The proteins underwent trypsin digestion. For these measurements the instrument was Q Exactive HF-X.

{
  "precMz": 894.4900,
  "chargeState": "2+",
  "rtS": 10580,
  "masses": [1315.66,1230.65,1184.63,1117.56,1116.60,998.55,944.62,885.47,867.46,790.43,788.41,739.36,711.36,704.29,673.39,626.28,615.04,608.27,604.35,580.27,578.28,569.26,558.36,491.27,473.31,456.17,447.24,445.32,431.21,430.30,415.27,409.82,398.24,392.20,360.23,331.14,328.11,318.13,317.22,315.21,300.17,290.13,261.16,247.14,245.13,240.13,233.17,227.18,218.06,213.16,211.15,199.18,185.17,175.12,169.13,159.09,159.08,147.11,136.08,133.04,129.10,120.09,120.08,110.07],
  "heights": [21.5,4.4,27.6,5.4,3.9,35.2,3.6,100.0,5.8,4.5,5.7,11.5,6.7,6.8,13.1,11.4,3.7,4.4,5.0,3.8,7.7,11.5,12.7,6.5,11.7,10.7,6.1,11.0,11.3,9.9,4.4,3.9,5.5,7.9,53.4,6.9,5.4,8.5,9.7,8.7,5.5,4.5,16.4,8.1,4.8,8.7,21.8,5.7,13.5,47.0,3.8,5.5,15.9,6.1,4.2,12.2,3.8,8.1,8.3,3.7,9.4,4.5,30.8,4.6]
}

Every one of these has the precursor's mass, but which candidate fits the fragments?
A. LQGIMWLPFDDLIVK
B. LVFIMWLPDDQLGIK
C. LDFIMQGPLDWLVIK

LVFIMWLPDDQLGIK (B). The b and y ions that match come to 1 for A, 15 for B and 1 for C.

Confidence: very high
Peak identities:
m/z 120.08: imm. F
m/z 129.10: y1-H2O
m/z 147.11: y1
m/z 159.09: imm. W
m/z 185.17: a2
m/z 211.15: int(LP)
m/z 213.16: b2
m/z 233.17: int(FI-CO)
m/z 245.13: int(IM)
m/z 247.14: int(VF)
m/z 261.16: int(FI)
m/z 290.13: int(MW-CO)
m/z 300.17: int(WL)
m/z 317.22: y3
m/z 318.13: int(MW)
m/z 328.11: int(PDD)
m/z 360.23: b3
m/z 392.20: int(FIM)
m/z 430.30: y4
m/z 445.32: a4
m/z 456.17: int(PDDQ)
m/z 473.31: b4
m/z 491.27: y9-NH3^2
m/z 558.36: y5
m/z 569.26: int(PDDQL)
m/z 578.28: int(FIMW)
m/z 604.35: b5
m/z 626.28: int(PDDQLG)
m/z 673.39: y6
m/z 788.41: y7
m/z 790.43: b6
m/z 867.46: y8-H2O
m/z 885.47: y8
m/z 998.55: y9
m/z 1184.63: y10
m/z 1315.66: y11